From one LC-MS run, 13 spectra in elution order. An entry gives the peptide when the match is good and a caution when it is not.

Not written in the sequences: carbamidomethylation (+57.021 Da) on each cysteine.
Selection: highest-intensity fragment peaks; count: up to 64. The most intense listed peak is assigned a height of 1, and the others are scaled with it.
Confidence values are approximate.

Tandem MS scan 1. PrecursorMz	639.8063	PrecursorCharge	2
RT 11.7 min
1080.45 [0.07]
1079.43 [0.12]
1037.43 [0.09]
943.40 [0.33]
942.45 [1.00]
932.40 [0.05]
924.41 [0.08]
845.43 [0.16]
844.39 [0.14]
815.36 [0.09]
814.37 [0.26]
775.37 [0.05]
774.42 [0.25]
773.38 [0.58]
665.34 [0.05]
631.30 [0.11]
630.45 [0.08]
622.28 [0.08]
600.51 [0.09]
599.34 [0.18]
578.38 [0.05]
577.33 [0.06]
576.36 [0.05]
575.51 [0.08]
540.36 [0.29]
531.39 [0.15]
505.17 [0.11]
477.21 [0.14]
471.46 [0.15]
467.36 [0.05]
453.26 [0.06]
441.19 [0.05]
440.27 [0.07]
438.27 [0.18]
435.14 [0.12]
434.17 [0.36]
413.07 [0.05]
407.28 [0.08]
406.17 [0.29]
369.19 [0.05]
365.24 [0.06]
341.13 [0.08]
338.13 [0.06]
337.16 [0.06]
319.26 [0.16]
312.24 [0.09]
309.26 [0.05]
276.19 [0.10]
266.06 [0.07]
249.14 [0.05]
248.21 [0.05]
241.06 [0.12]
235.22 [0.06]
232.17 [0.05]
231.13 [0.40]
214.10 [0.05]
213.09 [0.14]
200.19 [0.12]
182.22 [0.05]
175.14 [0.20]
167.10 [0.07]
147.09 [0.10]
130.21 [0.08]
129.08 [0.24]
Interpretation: AKHPMDTEVTK plus a sodium ion in place of a proton (+21.982 Da), site not determined
Conf.: fairly high
Lower-ranked matches: none
Explained peaks:
- y1-H2O, 129.08
- y1, 147.09
- b2-H2O, 182.22
- b2, 200.19
- y2-NH3, 231.13
- y2, 248.21
- a3, 309.26
- b3-H2O, 319.26
- b3, 337.16
- b4, 434.17
- b4 M+1, 435.14
- y9-H2O²⁺, 531.39
- y9²⁺, 540.36
- y5, 577.33
- y7, 845.43
- y8-H2O, 924.41
- b8, 932.40
- y8, 942.45
- y8 M+1, 943.40
- y9, 1079.43
- y9 M+1, 1080.45

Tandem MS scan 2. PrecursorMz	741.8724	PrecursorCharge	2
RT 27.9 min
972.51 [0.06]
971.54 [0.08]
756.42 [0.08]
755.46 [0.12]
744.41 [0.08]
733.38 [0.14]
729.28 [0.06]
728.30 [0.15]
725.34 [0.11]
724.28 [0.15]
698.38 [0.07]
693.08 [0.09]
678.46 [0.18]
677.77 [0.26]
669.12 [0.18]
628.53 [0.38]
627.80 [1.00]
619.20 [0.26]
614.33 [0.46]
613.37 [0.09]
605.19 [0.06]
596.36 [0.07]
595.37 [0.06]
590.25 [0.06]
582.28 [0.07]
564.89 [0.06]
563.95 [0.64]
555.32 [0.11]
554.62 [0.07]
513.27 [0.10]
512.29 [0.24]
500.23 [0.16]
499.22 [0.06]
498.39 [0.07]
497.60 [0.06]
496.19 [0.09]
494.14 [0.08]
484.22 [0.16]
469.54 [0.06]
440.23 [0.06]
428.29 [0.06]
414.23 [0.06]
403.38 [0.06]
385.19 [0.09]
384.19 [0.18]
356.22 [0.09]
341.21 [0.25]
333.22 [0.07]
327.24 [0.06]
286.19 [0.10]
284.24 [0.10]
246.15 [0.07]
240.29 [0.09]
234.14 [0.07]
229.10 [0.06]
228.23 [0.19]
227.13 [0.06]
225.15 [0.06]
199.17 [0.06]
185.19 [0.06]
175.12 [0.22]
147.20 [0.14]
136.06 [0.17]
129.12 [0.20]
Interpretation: LDLRDDKDTIEK + a sodium ion in place of a proton (+21.982 Da) (site open)
Conf.: fairly high
Lower-ranked matches: none
Explained peaks:
- y1-H2O, 129.12
- y1, 147.20
- b4, 498.39
- y4, 512.29
- y4 M+1, 513.27
- b5-H2O, 595.37
- b5-NH3, 596.36
- b5, 613.37
- y10²⁺, 627.80
- b11²⁺, 669.12
- b6, 728.30
- b6 M+1, 729.28
- y6, 755.46
- y6 M+1, 756.42
- b8, 971.54
- b8 M+1, 972.51

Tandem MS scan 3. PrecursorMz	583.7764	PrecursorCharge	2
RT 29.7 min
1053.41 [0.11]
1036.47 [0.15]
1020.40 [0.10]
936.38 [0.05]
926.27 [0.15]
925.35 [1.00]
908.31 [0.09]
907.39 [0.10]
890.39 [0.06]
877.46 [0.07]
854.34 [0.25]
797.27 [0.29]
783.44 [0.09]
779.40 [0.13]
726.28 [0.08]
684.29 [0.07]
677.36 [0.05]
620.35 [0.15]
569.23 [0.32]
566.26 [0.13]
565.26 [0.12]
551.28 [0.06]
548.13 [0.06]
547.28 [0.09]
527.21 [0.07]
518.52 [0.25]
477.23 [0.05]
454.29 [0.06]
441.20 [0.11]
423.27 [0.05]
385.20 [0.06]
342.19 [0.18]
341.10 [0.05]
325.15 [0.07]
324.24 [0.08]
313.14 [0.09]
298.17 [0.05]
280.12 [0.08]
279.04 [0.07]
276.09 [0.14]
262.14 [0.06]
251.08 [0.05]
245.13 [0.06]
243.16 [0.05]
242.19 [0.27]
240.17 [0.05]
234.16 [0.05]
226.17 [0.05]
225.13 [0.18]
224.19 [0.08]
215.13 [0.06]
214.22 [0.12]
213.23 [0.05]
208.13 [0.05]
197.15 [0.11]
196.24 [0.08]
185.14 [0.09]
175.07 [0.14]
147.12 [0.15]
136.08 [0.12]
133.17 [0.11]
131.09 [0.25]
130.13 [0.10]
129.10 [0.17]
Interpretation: LQAAVDGPMDK and a sodium ion in place of a proton (+21.982 Da), position not fixed by the fragments
Conf.: fairly high
Lower-ranked matches: none
Explained peaks:
- y1-H2O, 129.10
- y1, 147.12
- a2, 214.22
- b2-H2O, 224.19
- b2-NH3, 225.13
- b2, 242.19
- y2-NH3, 245.13
- y2, 262.14
- b3, 313.14
- y10²⁺, 527.21
- y5, 547.28
- b6, 620.35
- b7, 677.36
- y6, 684.29
- y7, 783.44
- y8, 854.34
- a9, 877.46
- y9-H2O, 907.39
- y9, 925.35
- y9 M+1, 926.27
- b10, 1020.40
- y10-NH3, 1036.47
- y10, 1053.41

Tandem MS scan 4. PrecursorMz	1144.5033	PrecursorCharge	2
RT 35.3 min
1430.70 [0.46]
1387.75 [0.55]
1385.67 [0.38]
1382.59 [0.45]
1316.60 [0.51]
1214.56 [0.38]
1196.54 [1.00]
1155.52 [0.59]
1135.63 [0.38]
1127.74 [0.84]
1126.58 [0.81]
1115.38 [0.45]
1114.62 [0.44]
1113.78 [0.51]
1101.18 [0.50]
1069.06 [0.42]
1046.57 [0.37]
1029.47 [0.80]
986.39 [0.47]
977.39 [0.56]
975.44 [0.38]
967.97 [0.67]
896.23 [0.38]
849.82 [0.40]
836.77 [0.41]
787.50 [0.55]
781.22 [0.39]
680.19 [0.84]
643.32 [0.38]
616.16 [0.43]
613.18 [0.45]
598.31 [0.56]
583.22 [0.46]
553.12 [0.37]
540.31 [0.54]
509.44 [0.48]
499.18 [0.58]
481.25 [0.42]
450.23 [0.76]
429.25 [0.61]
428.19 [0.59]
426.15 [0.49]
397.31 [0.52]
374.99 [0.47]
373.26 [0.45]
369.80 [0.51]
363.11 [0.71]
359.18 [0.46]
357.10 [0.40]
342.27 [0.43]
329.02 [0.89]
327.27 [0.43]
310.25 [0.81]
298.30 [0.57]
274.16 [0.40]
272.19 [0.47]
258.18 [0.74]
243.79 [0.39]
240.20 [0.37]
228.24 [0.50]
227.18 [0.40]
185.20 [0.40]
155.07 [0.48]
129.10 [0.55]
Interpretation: AAGDTTVIENSDVSPETESSEK and a sodium ion in place of a proton (+21.982 Da), position not fixed by the fragments
Conf.: low
Lower-ranked matches: none
Explained peaks:
- y1-H2O, 129.10
- y3, 363.11
- y4, 450.23
- b6-H2O, 499.18
- b7-H2O, 598.31
- b7, 616.16
- y6, 680.19
- p-H2O²⁺, 1135.63
- b12, 1196.54
- y12, 1316.60
- b14, 1382.59
- y13, 1430.70

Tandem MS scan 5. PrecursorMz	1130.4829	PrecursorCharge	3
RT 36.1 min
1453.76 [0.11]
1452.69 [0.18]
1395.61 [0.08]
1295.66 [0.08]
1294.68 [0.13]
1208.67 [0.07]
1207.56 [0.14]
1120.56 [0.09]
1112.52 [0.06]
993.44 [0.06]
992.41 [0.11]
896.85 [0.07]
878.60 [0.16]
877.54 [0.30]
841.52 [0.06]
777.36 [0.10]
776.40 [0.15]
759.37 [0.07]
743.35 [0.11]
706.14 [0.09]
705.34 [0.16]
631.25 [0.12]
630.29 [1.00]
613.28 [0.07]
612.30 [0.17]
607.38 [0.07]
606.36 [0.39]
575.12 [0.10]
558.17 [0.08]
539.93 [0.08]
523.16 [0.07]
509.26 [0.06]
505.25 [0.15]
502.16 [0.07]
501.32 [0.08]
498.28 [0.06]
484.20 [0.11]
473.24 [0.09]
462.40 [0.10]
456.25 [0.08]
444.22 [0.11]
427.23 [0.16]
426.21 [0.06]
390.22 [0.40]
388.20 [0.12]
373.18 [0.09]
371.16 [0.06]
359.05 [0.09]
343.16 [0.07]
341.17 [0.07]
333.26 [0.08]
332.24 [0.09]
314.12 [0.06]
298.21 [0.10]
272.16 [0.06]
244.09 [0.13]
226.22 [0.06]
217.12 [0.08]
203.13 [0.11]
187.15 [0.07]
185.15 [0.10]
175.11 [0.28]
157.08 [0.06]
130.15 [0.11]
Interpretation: TTSEDNEVFGEADANQNN[Deamidated]GTSSQDTAVTDSKR
Conf.: medium
Lower-ranked matches: TTSEDNEVFGEADANQN[Deamidated]NGTSSQDTAVTDSKR - very low; TTSEDNEVFGEADAN[Deamidated]QNNGTSSQDTAVTDSKR - very low
Explained peaks for the first candidate:
- y1-H2O, 157.08
- y1, 175.11
- b2-H2O, 185.15
- b2, 203.13
- b3-H2O, 272.16
- y3-NH3, 373.18
- y3, 390.22
- y4, 505.25
- y5, 606.36
- y5 M+1, 607.38
- b6-H2O, 630.29
- y6, 705.34
- y6 M+1, 706.14
- y7, 776.40
- y16²⁺, 841.52
- y8, 877.54
- y8 M+1, 878.60
- y9, 992.41
- y9 M+1, 993.44
- y10, 1120.56
- y11, 1207.56
- y11 M+1, 1208.67
- y12, 1294.68
- y12 M+1, 1295.66
- y14, 1452.69
- y14 M+1, 1453.76

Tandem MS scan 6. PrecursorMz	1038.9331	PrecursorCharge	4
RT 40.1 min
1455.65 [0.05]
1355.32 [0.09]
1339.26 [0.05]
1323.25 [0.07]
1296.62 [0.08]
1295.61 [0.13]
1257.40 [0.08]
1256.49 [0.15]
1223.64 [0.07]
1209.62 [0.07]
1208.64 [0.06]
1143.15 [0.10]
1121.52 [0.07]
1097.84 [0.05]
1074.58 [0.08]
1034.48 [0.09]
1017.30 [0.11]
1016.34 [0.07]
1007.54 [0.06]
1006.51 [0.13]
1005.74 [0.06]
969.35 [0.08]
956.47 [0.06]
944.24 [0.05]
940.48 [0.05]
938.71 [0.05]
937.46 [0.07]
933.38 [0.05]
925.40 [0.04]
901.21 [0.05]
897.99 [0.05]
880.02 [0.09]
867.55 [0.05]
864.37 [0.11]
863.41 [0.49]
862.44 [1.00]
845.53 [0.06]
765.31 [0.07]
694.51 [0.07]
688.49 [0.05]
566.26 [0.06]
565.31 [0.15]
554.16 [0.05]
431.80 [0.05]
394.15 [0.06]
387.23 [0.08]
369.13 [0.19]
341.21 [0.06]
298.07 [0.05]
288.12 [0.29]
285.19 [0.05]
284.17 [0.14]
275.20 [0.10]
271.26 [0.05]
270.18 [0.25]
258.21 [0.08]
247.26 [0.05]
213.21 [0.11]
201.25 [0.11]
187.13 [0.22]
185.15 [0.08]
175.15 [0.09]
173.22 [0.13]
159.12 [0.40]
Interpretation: SVTVVEDDEDEDGDDLLHHHHGSHCSSSGDPAEYNLR, carrying a sodium ion in place of a proton (+21.982 Da) at an undetermined site
Conf.: fairly high
Lower-ranked matches: none
Explained peaks:
- a2, 159.12
- y1, 175.15
- b2, 187.13
- b3-H2O or y2-H2O, 270.18
- b3 or y2, 288.12
- b4-H2O, 369.13
- b4, 387.23
- y7²⁺, 431.80
- y4, 565.31
- y4 M+1, 566.26
- y6, 765.31
- y7, 862.44
- y7 M+1, 863.41
- y17²⁺, 937.46
- y9, 1034.48
- y19²⁺, 1074.58
- y10, 1121.52
- y20²⁺, 1143.15
- y11, 1208.64
- y33³⁺ or y22²⁺, 1256.49
- y12, 1295.61
- y12 M+1, 1296.62
- y13, 1455.65

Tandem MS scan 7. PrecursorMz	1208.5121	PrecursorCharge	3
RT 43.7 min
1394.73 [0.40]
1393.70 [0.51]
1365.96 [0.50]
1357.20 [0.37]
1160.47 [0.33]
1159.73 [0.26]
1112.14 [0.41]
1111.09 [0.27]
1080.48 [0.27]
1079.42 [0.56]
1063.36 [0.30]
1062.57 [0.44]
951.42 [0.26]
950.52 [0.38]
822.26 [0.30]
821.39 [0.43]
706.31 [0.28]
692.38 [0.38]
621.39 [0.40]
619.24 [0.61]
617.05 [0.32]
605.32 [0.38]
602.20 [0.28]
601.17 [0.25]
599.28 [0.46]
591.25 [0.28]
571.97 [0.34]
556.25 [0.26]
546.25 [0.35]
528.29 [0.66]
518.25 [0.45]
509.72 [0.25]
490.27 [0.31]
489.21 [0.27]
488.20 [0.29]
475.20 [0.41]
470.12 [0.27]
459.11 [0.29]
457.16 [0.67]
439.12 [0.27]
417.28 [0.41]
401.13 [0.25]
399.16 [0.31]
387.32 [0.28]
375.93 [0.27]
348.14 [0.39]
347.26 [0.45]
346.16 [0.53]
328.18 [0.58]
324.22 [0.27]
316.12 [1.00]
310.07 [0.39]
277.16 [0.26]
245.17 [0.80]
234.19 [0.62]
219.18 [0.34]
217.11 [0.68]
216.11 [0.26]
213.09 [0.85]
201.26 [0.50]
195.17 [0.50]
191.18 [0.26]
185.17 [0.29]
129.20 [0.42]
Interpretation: ETDEAAFEPDYNESDSESNVSVKEEESSGNISK at M+1
Conf.: fairly high
Lower-ranked matches: none
Explained peaks:
- y1-H2O, 129.20
- b2-H2O, 213.09
- y2-H2O, 216.11
- y2, 234.19
- b3-H2O, 328.18
- b3, 346.16
- y3, 347.26
- b4-H2O, 457.16
- b4, 475.20
- y5, 518.25
- b5, 546.25
- b6-H2O, 599.28
- y6, 605.32
- y7, 692.38
- y8, 821.39
- y9, 950.52
- y9 M+1, 951.42
- y10, 1079.42
- y10 M+1, 1080.48
- y25²⁺, 1365.96
- y13, 1393.70
- y13 M+1, 1394.73

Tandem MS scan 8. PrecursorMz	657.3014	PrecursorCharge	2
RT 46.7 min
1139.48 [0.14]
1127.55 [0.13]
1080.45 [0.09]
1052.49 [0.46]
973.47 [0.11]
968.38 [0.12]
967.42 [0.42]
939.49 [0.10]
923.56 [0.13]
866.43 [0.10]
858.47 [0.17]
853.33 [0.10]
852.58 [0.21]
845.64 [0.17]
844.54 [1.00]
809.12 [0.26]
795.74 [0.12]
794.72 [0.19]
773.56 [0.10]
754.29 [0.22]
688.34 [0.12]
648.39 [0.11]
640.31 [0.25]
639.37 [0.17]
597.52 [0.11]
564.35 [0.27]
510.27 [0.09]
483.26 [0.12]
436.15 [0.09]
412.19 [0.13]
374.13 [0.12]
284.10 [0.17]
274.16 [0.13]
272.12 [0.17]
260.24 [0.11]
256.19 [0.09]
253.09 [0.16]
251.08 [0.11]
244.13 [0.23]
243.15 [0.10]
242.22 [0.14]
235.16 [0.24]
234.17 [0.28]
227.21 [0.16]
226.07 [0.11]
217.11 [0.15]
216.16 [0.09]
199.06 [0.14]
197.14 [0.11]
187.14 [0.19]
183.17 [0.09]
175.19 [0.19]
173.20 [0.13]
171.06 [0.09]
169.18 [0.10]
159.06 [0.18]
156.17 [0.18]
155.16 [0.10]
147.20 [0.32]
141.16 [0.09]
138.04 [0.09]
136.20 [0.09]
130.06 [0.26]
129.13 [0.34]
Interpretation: GEGPEFDVNLSK with a sodium ion in place of a proton (+21.982 Da) (unlocalised)
Conf.: fairly high
Lower-ranked matches: none
Explained peaks:
- y1-H2O, 129.13
- y1, 147.20
- a2, 159.06
- b2-H2O, 169.18
- b2, 187.14
- a3 or y2-H2O, 216.16
- y2-NH3, 217.11
- b3-H2O, 226.07
- y2, 234.17
- b3, 244.13
- y10²⁺, 564.35
- p-H2O²⁺, 648.39
- b7, 754.29
- y7, 844.54
- y7 M+1, 845.64
- b9, 967.42
- b9 M+1, 968.38
- y8, 973.47
- a10 or y9-H2O, 1052.49
- b10, 1080.45
- y10, 1127.55

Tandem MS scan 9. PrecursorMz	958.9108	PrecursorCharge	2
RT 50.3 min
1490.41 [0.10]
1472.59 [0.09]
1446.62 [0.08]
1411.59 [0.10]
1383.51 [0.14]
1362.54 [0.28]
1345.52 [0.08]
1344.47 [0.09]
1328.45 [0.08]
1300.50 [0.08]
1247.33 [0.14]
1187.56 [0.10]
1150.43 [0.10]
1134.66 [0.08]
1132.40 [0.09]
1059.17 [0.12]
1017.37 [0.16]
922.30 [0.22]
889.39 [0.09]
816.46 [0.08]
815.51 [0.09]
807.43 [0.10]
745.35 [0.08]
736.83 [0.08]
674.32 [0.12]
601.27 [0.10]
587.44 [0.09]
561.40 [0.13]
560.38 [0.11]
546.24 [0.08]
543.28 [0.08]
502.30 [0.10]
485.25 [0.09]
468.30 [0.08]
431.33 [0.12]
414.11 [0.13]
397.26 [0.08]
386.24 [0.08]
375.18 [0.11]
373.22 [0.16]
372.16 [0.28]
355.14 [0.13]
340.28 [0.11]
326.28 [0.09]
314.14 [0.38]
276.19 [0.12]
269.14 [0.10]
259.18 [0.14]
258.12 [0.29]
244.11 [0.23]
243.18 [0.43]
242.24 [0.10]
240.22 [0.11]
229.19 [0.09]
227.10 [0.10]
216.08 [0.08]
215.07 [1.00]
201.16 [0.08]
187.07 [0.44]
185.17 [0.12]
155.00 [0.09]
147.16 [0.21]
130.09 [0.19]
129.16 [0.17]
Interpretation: DVVIQDDDVECTMVEK with a sodium ion in place of a proton (+21.982 Da) (unlocalised)
Conf.: fairly high
Lower-ranked matches: none
Explained peaks:
- y1-H2O, 129.16
- y1-NH3, 130.09
- y1, 147.16
- a2, 187.07
- b2, 215.07
- y2-H2O, 258.12
- y2, 276.19
- b3, 314.14
- y3, 375.18
- y12-H2O²⁺, 736.83
- y8, 1017.37
- y9, 1132.40
- b10, 1150.43
- y10, 1247.33
- y11-H2O, 1344.47
- y11, 1362.54
- b12, 1411.59
- y12-H2O, 1472.59
- y12, 1490.41

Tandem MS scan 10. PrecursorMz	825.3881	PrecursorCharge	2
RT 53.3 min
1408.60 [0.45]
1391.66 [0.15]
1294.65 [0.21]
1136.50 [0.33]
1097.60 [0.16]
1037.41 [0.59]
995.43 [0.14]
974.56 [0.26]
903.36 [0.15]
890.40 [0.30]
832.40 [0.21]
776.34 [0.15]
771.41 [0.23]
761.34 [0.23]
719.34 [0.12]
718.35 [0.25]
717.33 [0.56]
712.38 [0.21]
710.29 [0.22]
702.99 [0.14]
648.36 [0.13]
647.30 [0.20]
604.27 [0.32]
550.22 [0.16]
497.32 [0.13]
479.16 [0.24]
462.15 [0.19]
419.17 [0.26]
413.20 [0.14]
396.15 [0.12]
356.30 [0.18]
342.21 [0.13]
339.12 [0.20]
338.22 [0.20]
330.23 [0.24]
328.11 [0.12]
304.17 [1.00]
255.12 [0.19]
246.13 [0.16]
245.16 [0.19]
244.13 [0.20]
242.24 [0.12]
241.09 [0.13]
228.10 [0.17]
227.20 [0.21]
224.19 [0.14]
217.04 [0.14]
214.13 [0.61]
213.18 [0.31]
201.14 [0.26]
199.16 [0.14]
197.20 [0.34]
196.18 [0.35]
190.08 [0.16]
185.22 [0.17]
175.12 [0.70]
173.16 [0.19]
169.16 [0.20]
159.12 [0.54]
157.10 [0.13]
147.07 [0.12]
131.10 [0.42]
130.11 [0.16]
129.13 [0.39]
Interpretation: QINGTVFNEIDDER
Conf.: high
Lower-ranked matches: none
Explained peaks:
- y1-H2O, 157.10
- y1, 175.12
- a2, 214.13
- b2-H2O, 224.19
- y2, 304.17
- a3, 328.11
- b3-H2O, 338.22
- b3-NH3, 339.12
- b3, 356.30
- b4-NH3, 396.15
- b4, 413.20
- y3, 419.17
- b5-NH3, 497.32
- y5, 647.30
- y13²⁺, 761.34
- y6, 776.34
- y7, 890.40
- y8, 1037.41
- y9, 1136.50
- y11, 1294.65
- y12, 1408.60

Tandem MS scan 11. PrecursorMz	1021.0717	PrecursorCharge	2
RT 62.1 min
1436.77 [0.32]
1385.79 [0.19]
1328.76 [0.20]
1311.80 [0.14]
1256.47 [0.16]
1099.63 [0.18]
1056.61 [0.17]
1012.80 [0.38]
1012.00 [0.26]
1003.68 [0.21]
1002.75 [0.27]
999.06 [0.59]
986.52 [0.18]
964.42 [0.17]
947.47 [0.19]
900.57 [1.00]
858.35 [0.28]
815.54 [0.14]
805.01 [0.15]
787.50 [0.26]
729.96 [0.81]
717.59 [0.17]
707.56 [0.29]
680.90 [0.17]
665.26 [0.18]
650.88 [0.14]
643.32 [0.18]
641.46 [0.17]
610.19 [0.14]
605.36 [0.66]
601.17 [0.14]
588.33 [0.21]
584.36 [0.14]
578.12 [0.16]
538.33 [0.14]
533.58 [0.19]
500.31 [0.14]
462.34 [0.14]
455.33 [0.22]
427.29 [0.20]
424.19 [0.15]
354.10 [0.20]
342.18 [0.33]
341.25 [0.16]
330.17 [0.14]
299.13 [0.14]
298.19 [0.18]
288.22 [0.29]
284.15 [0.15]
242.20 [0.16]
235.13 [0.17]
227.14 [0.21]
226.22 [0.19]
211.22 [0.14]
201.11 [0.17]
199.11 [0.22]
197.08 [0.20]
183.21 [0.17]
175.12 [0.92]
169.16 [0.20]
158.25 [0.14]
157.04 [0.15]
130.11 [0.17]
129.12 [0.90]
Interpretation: LKPEDITQIQPQQLVLR + a sodium ion in place of a proton (+21.982 Da) (site open)
Conf.: fairly high
Lower-ranked matches: none
Explained peaks:
- y1-H2O, 157.04
- y1, 175.12
- b2, 242.20
- y2, 288.22
- a4, 462.34
- y4, 500.31
- b5-NH3, 588.33
- b5, 605.36
- b12²⁺, 707.56
- y15²⁺, 900.57
- b8, 947.47
- p-H2O²⁺, 1012.00
- y12, 1436.77

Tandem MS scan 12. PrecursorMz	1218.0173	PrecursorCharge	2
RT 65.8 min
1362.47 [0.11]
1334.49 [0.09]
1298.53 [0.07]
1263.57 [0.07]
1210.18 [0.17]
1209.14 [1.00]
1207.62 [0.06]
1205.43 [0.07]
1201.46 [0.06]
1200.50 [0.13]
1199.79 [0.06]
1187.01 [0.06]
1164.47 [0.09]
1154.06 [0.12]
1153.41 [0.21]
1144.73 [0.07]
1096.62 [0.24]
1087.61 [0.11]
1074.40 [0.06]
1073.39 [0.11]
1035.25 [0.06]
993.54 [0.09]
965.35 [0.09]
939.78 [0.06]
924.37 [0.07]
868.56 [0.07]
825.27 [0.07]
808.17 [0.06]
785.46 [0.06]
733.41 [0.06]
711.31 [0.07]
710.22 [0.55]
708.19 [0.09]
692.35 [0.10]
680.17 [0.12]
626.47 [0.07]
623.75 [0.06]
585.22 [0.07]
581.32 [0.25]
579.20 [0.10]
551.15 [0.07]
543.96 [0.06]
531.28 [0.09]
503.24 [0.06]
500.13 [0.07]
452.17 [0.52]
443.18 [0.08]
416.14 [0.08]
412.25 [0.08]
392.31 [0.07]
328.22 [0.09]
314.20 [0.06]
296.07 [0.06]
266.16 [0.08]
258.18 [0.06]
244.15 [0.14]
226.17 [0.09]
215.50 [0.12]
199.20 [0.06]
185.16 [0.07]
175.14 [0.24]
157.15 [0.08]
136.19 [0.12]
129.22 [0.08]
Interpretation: ENPSEEAQNLVEFTDEEGYGR + a sodium ion in place of a proton (+21.982 Da) (site open)
Conf.: fairly high
Lower-ranked matches: none
Explained peaks:
- imm Y, 136.19
- y1-H2O, 157.15
- y1, 175.14
- b2-H2O, 226.17
- b2, 244.15
- y4, 452.17
- a5, 551.15
- b5, 579.20
- y5, 581.32
- a6, 680.17
- y6-H2O, 692.35
- b6, 708.19
- y6, 710.22
- y6 M+1, 711.31
- y7-NH3, 808.17
- y7, 825.27
- y9, 1073.39
- y9 M+1, 1074.40
- y19-H2O²⁺, 1087.61
- y19²⁺, 1096.62
- y20²⁺, 1153.41
- a11, 1205.43
- p-H2O²⁺, 1209.14
- a12, 1334.49
- b12, 1362.47

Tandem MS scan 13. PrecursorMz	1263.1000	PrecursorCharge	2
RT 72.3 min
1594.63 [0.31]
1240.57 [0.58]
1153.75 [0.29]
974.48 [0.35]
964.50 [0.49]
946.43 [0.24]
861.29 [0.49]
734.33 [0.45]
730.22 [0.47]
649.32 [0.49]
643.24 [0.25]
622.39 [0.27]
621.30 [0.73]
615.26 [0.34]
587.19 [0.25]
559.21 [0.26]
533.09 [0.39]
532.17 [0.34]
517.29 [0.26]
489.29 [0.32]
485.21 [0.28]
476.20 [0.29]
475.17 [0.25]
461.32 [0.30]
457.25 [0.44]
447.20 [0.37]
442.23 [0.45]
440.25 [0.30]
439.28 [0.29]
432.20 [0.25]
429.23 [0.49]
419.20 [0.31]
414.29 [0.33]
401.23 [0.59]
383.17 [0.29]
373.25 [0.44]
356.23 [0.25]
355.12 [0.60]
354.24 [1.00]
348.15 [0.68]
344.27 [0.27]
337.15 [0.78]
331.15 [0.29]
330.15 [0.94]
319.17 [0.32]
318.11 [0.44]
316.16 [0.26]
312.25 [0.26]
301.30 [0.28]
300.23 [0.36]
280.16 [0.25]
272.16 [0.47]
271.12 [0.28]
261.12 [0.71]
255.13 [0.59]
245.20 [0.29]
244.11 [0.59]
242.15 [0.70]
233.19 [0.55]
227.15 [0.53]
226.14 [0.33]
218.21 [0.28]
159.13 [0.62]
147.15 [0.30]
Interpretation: SVGAGIPYSVPAWSCQMICGSGLK
Conf.: fairly high
Lower-ranked matches: none
Explained peaks:
- y1, 147.15
- b3-H2O, 226.14
- y2-H2O, 242.15
- b3, 244.11
- a5, 344.27
- b5-H2O, 354.24
- y5, 461.32
- b6, 485.21
- y6, 621.30
- y6 M+1, 622.39
- y7, 734.33
- y10, 1153.75
- y11, 1240.57
- y14, 1594.63

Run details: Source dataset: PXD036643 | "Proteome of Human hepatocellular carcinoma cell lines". Sample organism: Homo sapiens. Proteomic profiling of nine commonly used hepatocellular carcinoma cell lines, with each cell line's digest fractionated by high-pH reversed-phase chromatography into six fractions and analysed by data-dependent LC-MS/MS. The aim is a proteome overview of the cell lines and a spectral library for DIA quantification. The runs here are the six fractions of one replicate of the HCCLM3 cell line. Conditions of this sample: run type: fraction series; strain: HCCLM3; material: cultured cells; health: hepatocellular carcinoma; medium: DMEM with 10% fetal bovine serum; extract: whole-cell lysate tryptic peptides, high-pH reversed-phase fractionated; fraction: 1. Proteins were subjected to digestion with trypsin. Setup: Q Exactive HF, HCD. Fragment masses are of low resolution, good to about 0.5 m/z.